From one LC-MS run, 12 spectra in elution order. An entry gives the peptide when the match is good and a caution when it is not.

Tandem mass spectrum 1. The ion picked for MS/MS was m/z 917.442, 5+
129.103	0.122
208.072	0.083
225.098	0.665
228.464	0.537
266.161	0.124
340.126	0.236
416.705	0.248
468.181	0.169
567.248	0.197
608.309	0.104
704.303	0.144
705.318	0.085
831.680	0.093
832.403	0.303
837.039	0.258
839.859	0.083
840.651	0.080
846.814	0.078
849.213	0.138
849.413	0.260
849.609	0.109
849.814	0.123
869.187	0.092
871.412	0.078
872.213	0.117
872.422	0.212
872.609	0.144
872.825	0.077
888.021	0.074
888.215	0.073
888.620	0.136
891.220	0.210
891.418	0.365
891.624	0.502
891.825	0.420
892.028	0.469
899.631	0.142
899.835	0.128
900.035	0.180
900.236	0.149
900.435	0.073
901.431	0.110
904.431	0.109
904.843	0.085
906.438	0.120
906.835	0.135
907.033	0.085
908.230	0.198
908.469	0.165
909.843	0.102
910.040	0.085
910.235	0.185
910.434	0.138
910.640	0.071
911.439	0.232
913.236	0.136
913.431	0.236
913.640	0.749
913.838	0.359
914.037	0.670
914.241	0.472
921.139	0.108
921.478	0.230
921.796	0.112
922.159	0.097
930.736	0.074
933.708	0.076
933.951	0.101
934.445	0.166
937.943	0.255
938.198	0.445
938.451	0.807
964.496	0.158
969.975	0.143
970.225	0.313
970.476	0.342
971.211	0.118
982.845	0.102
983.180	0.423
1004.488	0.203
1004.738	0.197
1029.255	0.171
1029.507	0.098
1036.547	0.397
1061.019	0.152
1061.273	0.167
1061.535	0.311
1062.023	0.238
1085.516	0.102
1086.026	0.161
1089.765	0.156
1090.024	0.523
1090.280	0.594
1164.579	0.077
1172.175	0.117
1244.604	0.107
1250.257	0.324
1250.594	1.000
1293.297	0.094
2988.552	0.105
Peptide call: SHDGAVHKPYNCSHCGKSFSRPDHLNSHVRQVHSTERPFK as its M+1 isotope 45%; alternatively SHDGAVHKPYN[Deamidated]CSHCGKSFSRPDHLNSHVRQVHSTERPFK 15%
Deamidation and a 13C precursor both add about 1 Da.
Neutral mass: 4582.174 Da (M+1 peak)
Annotation, assuming the first: 129.103 is y1-H2O; 225.098 is b2; 340.126 is b3; 416.705 is b8(2+); 468.181 is b5; 567.248 is b6; 704.303 is b7; 832.403 is b8; 849.413 is y37(5+); 849.609 is y37(5+) isotope; 849.814 is y37(5+) 2nd isotope; 872.422 is y38(5+); 899.835 is y39(5+); 900.035 is y39(5+) isotope; 900.236 is y39(5+) 2nd isotope; 900.435 is y39(5+) 3rd isotope; 911.439 is b9-H2O; 913.640 is prec-H2O(5+); 913.838 is prec-NH3(5+); 914.037 is prec-NH3(5+) isotope; 914.241 is prec-NH3(5+) 2nd isotope; 921.139 is y23(3+); 921.478 is y23(3+) isotope; 982.845 is y25(3+); 983.180 is y25(3+) isotope; 1036.547 is y17(2+)

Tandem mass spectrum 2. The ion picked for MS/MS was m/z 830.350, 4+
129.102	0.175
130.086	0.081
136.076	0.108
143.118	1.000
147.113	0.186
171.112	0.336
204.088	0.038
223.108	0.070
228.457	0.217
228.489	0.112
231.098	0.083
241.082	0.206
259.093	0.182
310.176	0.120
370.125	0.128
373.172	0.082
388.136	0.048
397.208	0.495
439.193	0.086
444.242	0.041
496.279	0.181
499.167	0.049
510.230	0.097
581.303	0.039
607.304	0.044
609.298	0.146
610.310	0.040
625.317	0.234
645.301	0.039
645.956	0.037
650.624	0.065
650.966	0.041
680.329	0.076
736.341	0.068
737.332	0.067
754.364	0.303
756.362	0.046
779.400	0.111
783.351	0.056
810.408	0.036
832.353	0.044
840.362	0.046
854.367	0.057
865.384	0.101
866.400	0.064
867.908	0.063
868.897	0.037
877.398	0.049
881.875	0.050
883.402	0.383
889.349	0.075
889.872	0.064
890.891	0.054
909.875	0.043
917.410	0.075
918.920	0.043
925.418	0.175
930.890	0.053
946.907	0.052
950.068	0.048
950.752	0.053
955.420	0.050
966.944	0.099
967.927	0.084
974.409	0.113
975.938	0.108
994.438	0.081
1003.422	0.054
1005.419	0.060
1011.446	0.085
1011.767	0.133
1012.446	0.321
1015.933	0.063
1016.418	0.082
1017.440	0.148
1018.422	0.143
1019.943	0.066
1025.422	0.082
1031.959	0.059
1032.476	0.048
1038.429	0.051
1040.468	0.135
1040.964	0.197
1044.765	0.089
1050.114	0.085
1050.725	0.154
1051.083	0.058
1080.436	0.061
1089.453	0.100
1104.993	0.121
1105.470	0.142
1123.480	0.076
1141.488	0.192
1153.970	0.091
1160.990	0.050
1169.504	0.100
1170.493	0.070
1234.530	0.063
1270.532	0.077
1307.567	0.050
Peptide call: AVSDVHAVKEDRENS[Phospho]DDTEEEEEEVSYK 80%
Neutral mass: 3317.371 Da
Annotation: 129.102 is y1-H2O; 130.086 is y1-NH3; 136.076 is Imm-Y; 143.118 is a2; 147.113 is y1; 171.112 is b2; 231.098 is int(TE); 241.082 is int(EE-H2O); 259.093 is int(EE); 310.176 is y2; 370.125 is int(EEE-H2O); 373.172 is b4; 388.136 is int(EEE); 397.208 is y3; 439.193 is int(SDVH); 496.279 is y4; 581.303 is a6; 607.304 is y5-H2O; 609.298 is b6; 625.317 is y5; 680.329 is b7; 736.341 is y6-H2O; 737.332 is y6-NH3; 754.364 is y6; 779.400 is b8; 865.384 is y7-H2O; 867.908 is b16-H3PO4(2+); 883.402 is y7; 925.418 is b17-H3PO4(2+); 974.409 is b17(2+); 975.938 is b18-H3PO4(2+); 994.438 is y8-H2O; 1012.446 is y8; 1015.933 is b18-H2O(2+); 1016.418 is b18-NH3(2+); 1040.468 is b19-H3PO4(2+); 1040.964 is b19-H3PO4(2+) isotope; 1080.436 is b19-H2O(2+); 1089.453 is b19(2+); 1104.993 is b20-H3PO4(2+); 1123.480 is y9-H2O; 1141.488 is y9; 1153.970 is b20(2+); 1169.504 is b21-H3PO4(2+); 1270.532 is y10

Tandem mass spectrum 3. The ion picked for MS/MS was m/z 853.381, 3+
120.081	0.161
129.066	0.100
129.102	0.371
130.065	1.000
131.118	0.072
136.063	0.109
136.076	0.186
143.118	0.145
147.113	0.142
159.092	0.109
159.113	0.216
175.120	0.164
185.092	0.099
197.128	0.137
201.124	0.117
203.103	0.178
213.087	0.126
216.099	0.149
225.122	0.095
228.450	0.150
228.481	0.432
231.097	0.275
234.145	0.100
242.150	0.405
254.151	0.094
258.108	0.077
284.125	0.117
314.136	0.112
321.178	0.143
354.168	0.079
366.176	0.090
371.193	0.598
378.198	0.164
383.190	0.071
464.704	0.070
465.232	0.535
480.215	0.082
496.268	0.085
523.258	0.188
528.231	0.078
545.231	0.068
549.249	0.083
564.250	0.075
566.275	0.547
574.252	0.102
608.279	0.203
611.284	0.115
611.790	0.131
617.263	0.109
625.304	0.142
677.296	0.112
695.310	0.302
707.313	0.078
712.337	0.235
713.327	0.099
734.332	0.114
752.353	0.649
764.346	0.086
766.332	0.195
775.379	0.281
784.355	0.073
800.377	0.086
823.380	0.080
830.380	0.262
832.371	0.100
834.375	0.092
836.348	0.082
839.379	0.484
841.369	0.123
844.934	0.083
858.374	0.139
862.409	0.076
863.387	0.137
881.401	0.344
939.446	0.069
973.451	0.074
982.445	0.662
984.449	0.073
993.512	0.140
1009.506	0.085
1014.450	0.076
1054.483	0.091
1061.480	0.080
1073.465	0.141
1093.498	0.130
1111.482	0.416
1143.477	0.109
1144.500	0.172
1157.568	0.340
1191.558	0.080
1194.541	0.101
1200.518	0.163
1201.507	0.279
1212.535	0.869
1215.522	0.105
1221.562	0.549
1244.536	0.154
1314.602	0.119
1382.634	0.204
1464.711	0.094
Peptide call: no peptide assigned
Neutral mass: 2557.121 Da

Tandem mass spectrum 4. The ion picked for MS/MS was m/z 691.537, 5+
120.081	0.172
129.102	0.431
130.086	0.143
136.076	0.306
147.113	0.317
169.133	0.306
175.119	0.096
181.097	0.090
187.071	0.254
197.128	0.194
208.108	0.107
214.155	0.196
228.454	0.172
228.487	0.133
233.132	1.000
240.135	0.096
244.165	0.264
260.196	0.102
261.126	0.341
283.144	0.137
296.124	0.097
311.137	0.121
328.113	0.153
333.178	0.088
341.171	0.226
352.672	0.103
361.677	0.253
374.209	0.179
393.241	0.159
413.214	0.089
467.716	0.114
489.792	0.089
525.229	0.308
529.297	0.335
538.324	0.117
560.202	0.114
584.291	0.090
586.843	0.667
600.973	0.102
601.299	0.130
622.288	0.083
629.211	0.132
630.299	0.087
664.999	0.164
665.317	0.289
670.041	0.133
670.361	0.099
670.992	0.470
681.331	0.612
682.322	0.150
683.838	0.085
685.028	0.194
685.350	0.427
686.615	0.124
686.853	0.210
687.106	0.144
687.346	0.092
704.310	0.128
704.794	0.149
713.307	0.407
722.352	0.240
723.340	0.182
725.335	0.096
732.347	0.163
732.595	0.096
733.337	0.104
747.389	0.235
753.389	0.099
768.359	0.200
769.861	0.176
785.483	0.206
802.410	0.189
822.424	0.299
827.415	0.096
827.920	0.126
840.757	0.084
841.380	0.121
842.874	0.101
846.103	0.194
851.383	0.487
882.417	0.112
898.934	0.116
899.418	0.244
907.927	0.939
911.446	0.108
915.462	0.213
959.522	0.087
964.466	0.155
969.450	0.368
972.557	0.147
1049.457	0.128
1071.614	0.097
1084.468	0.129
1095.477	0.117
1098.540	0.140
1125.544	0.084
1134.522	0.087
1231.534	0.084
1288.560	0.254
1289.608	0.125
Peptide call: unknown
Neutral mass: 3452.649 Da

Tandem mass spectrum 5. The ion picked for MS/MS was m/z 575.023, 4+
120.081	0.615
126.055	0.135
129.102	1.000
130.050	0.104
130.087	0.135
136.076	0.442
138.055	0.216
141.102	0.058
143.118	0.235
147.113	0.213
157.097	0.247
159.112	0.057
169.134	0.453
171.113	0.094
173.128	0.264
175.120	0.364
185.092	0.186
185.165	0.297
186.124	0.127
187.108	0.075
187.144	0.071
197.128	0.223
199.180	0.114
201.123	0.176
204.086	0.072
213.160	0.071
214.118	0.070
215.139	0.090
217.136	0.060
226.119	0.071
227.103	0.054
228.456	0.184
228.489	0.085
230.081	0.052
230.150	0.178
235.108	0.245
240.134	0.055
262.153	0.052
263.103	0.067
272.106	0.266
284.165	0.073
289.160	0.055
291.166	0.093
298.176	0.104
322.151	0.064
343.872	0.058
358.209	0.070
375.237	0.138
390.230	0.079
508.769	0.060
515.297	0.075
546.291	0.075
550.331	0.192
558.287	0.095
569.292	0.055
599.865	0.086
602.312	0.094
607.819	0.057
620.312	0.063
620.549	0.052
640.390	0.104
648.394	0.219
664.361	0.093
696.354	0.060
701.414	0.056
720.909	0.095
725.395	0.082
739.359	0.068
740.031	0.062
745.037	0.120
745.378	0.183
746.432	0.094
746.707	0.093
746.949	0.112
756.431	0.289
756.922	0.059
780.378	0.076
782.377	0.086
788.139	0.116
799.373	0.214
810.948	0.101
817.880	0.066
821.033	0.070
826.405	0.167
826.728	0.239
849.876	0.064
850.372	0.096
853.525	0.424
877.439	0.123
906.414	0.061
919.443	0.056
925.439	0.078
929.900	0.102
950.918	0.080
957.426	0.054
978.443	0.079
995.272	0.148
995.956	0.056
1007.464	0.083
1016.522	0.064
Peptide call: no reliable match
Neutral mass: 2296.063 Da

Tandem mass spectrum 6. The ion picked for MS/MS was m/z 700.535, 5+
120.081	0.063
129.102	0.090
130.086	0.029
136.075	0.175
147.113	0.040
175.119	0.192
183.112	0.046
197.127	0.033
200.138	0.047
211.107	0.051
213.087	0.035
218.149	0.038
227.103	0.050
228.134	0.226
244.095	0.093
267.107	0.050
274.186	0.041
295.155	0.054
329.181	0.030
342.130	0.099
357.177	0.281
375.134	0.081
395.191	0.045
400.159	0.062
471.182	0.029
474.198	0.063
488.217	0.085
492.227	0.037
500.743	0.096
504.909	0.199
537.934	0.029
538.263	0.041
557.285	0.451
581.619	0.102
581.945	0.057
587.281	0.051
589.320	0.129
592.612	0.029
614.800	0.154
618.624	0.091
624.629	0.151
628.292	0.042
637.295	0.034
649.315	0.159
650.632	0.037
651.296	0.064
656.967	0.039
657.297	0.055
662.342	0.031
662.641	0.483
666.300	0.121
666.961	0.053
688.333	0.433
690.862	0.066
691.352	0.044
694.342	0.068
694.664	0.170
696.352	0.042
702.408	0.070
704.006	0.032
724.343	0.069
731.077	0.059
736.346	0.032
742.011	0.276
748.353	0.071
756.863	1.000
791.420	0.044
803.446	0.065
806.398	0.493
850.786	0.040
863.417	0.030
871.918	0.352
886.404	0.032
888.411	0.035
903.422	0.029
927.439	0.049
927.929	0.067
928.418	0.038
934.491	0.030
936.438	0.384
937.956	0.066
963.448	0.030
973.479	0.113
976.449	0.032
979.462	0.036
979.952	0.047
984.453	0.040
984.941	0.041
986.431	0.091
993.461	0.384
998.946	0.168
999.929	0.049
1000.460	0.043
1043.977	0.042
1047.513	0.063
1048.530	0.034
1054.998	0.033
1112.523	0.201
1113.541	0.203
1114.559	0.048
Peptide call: HEVERAPEAAAAEREEVAYDPEDETILEEAK as its M+2 isotope 90%
Calculated mass: 3495.6278 Da
Explained intensity: 16%
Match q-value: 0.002
Neutral mass: 3497.639 Da (M+2 peak)
Annotation: 129.102 is y1-H2O; 130.086 is y1-NH3; 136.075 is Imm-Y; 147.113 is y1; 200.138 is y2-H2O; 218.149 is y2; 267.107 is b2; 329.181 is y3-H2O; 589.320 is y5; 592.612 is b16(3+); 649.315 is b18(3+); 702.408 is y6; 742.011 is b20(3+); 803.446 is y7; 888.411 is b16(2+); 937.956 is b17(2+); 973.479 is b18(2+); 1047.513 is y9; 1054.998 is b19(2+); 1112.523 is b20(2+)

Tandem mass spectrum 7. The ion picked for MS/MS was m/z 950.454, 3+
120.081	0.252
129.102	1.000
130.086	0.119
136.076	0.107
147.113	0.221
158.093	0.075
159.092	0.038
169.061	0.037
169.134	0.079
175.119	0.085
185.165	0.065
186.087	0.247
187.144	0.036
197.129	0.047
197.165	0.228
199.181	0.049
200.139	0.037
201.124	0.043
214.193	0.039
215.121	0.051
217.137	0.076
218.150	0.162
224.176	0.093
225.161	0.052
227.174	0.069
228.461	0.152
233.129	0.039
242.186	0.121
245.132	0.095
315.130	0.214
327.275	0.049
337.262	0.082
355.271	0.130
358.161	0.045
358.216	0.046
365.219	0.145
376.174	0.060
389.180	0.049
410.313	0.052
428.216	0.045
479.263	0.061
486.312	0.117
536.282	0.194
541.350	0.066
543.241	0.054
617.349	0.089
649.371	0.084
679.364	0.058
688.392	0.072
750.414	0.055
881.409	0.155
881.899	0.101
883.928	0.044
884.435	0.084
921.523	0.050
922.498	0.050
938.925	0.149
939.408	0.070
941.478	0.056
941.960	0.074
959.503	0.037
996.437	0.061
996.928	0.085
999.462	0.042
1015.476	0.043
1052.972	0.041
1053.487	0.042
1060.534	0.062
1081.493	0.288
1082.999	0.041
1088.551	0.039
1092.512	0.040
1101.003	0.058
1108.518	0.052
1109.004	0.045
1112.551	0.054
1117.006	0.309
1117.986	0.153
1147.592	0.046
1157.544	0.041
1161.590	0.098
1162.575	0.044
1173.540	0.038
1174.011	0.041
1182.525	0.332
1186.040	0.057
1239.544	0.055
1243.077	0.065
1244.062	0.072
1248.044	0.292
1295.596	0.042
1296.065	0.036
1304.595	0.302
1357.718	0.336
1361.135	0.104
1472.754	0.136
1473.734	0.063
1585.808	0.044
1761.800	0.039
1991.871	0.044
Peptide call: KLLMM[Oxidation]AGIDDCYTS[Dehydrated]ARGCTATLGNFAK 25%; alternatively KLLMM[Oxidation]AGIDDCYT[Dehydrated]SARGCTATLGNFAK 20%; alternatively KLLMM[Oxidation]AGID[Dehydrated]DCYTSARGCTATLGNFAK 20%; alternatively KLLMM[Oxidation]AGIDD[Dehydrated]CYTSARGCTATLGNFAK 20%
Same sequence; the site is what is uncertain.
Neutral mass: 2848.340 Da
Annotation, assuming the first: 120.081 is Imm-F; 129.102 is y1-H2O; 130.086 is y1-NH3; 136.076 is Imm-Y; 147.113 is y1; 169.134 is b3-H2O(2+); 200.139 is y2-H2O; 201.124 is y2-NH3; 214.193 is a2; 218.150 is y2; 224.176 is b2-H2O; 225.161 is b2-NH3; 242.186 is b2; 327.275 is a3; 337.262 is b3-H2O; 355.271 is b3; 358.216 is int(LLM); 365.219 is y3; 479.263 is y4; 486.312 is b4; 536.282 is y5; 649.371 is y6; 750.414 is y7; 922.498 is y9; 1101.003 is b21(2+); 1109.004 is y22(2+); 1157.544 is b22(2+); 1173.540 is y23-H2O(2+); 1174.011 is y23-NH3(2+); 1182.525 is y23(2+); 1186.040 is b23(2+); 1239.544 is y24-NH3(2+); 1243.077 is b24(2+); 1248.044 is y24(2+); 1295.596 is y25-H2O(2+); 1296.065 is y25-NH3(2+); 1304.595 is y25(2+); 1361.135 is y26(2+)

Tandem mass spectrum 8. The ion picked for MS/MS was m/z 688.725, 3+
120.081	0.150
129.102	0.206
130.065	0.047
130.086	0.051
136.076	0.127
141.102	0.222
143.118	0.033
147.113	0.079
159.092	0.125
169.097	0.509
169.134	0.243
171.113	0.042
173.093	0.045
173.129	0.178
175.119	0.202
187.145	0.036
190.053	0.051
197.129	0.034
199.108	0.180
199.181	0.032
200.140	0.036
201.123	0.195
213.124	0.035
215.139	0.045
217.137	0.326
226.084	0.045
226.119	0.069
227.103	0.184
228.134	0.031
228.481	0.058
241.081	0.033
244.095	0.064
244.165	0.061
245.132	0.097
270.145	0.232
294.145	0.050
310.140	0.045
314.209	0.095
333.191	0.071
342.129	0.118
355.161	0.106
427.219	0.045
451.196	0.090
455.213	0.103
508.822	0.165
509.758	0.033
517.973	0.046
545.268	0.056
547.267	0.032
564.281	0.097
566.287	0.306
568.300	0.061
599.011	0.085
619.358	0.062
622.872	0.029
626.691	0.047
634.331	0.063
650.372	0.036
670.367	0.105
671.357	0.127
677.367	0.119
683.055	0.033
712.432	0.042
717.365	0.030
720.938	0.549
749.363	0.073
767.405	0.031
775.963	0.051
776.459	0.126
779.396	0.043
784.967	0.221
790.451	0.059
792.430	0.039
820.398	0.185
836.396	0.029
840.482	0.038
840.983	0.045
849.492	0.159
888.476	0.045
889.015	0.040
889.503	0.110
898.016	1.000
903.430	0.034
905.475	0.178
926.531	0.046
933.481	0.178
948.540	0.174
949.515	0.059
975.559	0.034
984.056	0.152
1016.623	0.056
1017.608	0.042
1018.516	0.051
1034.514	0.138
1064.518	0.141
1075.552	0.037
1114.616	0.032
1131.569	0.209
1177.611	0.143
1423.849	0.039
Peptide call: PATPEQPVLDLKRPFLSR 99%
Calculated mass: 2063.1528 Da
Explained intensity: 52%
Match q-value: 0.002
Neutral mass: 2063.153 Da
Annotation: 120.081 is Imm-F; 141.102 is a2; 169.097 is b2; 169.134 is int(PV-CO); 171.113 is int(TP-CO); 173.093 is int(AT); 173.129 is int(LS-CO); 175.119 is y1; 197.129 is int(PV); 199.108 is int(TP); 201.123 is int(LS); 226.119 is int(QP); 227.103 is int(PE); 270.145 is b3; 355.161 is int(PEQ); 508.822 is y8(2+); 599.011 is y15(3+); 619.358 is y5; 622.872 is y10(2+); 683.055 is prec-NH3(3+); 712.432 is y12-NH3(2+); 720.938 is y12(2+); 775.963 is y13-H2O(2+); 776.459 is y13-NH3(2+); 784.967 is y13(2+); 840.482 is y14-H2O(2+); 840.983 is y14-NH3(2+); 849.492 is y14(2+); 889.015 is y15-H2O(2+); 889.503 is y15-NH3(2+); 898.016 is y15(2+); 948.540 is y16(2+); 984.056 is y17(2+); 1423.849 is y12-NH3

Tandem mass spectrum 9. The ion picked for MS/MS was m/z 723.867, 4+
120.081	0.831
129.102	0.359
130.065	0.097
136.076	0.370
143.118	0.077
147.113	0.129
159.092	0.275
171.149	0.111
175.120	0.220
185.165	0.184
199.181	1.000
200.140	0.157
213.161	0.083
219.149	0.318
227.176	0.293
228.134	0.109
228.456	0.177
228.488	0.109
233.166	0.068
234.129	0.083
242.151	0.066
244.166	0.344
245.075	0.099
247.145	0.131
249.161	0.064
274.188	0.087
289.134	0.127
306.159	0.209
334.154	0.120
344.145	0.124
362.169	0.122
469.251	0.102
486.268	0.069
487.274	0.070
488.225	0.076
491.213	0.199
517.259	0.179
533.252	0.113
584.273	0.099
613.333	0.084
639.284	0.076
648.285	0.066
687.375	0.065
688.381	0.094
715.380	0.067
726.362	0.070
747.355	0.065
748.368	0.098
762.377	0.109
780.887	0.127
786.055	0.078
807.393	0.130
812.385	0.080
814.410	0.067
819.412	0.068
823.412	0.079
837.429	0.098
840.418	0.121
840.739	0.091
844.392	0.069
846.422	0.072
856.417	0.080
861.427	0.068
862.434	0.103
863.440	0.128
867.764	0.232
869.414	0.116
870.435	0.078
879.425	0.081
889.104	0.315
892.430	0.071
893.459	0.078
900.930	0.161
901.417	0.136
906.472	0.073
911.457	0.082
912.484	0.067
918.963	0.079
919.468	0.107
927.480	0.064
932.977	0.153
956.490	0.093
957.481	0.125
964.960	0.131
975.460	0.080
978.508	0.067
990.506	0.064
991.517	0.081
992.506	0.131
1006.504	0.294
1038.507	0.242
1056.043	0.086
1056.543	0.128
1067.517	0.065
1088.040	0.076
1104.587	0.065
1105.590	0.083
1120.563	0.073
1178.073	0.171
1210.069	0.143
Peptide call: IIFVDEVFKIERPGEGSPMVDNPM[Oxidation]R as its M+1 isotope 85%; alternatively IIFVDEVFKIERPGEGSPM[Oxidation]VDNPMR as its M+1 isotope 15%
Same sequence; the site is what is uncertain.
Calculated mass: 2890.4357 Da
Explained intensity: 39%
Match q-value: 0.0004
Neutral mass: 2891.439 Da (M+1 peak)
Annotation, assuming the first: 120.081 is Imm-F; 175.120 is y1; 199.181 is a2; 227.176 is b2; 344.145 is int(VDE); 362.169 is int(FVD); 469.251 is y4-CH4SO; 488.225 is y8(2+); 491.213 is int(FVDE); 533.252 is y4; 648.285 is y5; 747.355 is y6; 812.385 is y15-CH4SO(2+); 844.392 is y15(2+); 889.104 is y23(3+); 900.930 is y16(2+); 906.472 is b16-H2O(2+); 932.977 is y17-CH4SO(2+); 964.960 is y17(2+); 1006.504 is y18-CH4SO(2+); 1038.507 is y18(2+); 1056.043 is y19-CH4SO(2+); 1056.543 is y19-CH4SO(2+) isotope; 1088.040 is y19(2+); 1178.073 is y21-CH4SO(2+); 1210.069 is y21(2+)

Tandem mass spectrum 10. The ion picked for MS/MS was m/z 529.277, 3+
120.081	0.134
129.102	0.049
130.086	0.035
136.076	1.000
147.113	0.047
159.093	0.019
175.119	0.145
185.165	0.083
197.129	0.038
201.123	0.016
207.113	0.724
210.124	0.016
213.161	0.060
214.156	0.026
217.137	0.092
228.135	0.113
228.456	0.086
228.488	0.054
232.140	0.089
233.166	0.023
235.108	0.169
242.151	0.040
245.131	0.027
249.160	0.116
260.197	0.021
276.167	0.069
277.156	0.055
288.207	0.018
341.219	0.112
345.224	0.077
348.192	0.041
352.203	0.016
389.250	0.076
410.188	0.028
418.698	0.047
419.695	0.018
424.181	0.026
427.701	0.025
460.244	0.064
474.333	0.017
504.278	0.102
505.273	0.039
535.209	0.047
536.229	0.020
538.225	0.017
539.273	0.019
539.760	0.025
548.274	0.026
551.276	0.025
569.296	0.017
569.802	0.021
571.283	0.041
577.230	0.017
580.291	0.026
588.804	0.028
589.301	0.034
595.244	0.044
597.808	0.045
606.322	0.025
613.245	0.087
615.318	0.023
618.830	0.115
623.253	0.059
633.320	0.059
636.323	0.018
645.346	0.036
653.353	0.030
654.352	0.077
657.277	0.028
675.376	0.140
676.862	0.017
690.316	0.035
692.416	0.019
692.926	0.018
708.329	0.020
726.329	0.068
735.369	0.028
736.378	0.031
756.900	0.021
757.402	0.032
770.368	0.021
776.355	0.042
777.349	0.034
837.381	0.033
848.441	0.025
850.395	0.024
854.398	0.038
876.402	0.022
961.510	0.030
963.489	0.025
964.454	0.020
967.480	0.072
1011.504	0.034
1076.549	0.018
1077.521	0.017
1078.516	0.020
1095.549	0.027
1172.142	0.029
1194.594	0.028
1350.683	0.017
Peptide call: AYIVQLQIEDLTR + an aluminium ion in place of three protons (+23.958 Da) (site open) 75%
Neutral mass: 1584.809 Da
Annotation: 136.076 is Imm-Y; 175.119 is y1; 207.113 is a2; 235.108 is b2; 276.167 is y2; 341.219 is int(IVQ); 348.192 is b3; 389.250 is y3; 504.278 is y4; 657.277 is y5; 770.368 is y6; 1011.504 is y8

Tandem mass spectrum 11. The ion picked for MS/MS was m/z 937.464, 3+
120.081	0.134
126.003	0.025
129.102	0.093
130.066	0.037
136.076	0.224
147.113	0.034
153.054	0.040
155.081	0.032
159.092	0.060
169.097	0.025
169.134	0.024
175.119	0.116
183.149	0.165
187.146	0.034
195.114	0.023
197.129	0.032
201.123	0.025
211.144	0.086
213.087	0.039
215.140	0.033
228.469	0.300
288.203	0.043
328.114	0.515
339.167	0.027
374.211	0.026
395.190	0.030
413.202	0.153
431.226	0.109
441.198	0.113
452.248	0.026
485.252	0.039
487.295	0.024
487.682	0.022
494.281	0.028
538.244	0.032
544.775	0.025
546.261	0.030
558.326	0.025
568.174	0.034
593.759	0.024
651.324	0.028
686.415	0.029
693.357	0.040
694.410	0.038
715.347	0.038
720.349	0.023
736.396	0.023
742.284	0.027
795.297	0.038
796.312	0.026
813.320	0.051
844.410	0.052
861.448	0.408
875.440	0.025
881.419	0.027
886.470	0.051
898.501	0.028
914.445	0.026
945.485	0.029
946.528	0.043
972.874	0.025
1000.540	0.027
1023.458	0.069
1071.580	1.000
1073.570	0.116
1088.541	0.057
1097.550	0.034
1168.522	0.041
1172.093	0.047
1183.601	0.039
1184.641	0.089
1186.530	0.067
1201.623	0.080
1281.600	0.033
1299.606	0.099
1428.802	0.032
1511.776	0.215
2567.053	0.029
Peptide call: EGS[Phospho]PYKAPIYIPDDIPIPAEFELR 85%
Calculated mass: 2809.3616 Da
Explained intensity: 66%
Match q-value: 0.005
Neutral mass: 2809.370 Da
Annotation: 120.081 is Imm-F; 136.076 is Imm-Y; 169.097 is int(AP); 175.119 is y1; 183.149 is int(PI-CO); 211.144 is int(PI); 213.087 is int(PD); 288.203 is y2; 328.114 is int(PDD); 431.226 is y7(2+); 441.198 is int(IPDD); 487.295 is int(PIYI); 544.775 is b10-H3PO4(2+); 593.759 is b10(2+); 693.357 is y5; 715.347 is b7-H3PO4; 742.284 is b6; 795.297 is b7-H2O; 813.320 is b7; 844.410 is y7-NH3; 861.448 is y7; 875.440 is y22(3+); 1023.458 is b9; 1071.580 is y9; 1088.541 is b10-H3PO4; 1168.522 is b10-H2O; 1186.530 is b10; 1201.623 is b11-H3PO4; 1281.600 is b11-H2O; 1299.606 is b11; 1511.776 is y13

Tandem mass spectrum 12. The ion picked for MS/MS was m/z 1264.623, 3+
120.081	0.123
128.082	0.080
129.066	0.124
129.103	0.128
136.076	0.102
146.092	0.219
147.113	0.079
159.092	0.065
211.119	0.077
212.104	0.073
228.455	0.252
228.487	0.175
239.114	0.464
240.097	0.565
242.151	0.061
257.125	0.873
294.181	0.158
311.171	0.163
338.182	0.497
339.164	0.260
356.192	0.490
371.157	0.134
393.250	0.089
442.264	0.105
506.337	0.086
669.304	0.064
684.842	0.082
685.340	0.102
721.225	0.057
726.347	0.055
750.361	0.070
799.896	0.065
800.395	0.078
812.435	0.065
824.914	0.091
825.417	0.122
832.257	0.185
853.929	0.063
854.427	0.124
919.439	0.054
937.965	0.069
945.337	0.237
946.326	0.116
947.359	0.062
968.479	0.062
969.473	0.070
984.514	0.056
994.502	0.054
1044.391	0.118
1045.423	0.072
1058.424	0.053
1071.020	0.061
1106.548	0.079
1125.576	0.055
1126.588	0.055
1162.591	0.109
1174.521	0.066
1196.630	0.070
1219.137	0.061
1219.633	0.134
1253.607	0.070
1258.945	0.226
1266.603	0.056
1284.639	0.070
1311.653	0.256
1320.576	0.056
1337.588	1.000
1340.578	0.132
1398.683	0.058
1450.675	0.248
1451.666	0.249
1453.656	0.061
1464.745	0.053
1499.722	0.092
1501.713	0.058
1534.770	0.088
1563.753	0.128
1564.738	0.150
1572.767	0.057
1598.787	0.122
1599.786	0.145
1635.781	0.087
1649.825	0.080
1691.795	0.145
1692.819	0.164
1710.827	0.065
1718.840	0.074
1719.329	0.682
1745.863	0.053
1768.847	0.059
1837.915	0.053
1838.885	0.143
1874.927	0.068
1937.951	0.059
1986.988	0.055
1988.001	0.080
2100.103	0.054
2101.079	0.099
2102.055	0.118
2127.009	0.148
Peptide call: SGQLPTSSNLEANISCSLNELTYNNLPANENQNLK as its M+1 isotope 35%; alternatively QRTSSVVEEHFQASVSPTEAAPPATGDQSPGLGTQPK 5%
Different peptides fit this precursor.
Neutral mass: 3790.847 Da (M+1 peak)
Annotation, assuming the first: 129.103 is y1-H2O; 136.076 is Imm-Y; 147.113 is y1; 684.842 is y12(2+); 685.340 is y12(2+) isotope; 937.965 is y16(2+); 968.479 is b10-NH3; 1499.722 is b15; 1745.863 is y15; 1874.927 is y16; 2102.055 is y18

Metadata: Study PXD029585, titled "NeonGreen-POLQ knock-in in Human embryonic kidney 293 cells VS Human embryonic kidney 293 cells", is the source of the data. The material is from Homo sapiens. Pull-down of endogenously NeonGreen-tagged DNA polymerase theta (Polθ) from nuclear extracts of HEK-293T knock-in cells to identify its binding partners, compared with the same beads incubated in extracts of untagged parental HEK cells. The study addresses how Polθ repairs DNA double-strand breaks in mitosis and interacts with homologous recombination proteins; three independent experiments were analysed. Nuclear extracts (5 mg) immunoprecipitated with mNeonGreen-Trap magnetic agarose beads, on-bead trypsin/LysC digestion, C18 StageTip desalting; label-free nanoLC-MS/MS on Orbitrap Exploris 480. Recorded for this sample: strain: HEK-293T; material: nuclear extract; extract: mNeonGreen-Trap immunoprecipitation. Digestion was done with trypsin. Measured on Orbitrap Exploris 480 (HCD).